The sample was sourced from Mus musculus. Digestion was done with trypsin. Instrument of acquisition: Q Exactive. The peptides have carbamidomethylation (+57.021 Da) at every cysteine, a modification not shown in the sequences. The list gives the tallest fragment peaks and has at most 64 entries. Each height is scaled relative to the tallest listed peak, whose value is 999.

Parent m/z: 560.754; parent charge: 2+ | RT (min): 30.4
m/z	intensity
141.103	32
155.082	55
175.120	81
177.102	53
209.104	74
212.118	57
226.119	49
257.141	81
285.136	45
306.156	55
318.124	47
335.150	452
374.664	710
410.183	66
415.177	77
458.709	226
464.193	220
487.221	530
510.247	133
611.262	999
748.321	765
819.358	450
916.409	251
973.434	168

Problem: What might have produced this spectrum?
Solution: FGPAHFECR, 99%

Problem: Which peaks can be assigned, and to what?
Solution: y1 = 175.120, y2 = 335.150, y3 = 464.193, y4 = 611.262, y5 = 748.321, y5^2 = 374.664, y6 = 819.358, y6^2 = 410.183, y7 = 916.409, y7^2 = 458.709, y8 = 973.434, y8^2 = 487.221, b5 = 510.247, y2-NH3 = 318.124, a2 = 177.102, internal-GP = 155.082, internal-AH = 209.104, internal-GPA = 226.119, internal-HF-CO = 257.141, internal-HF = 285.136, internal-PAH = 306.156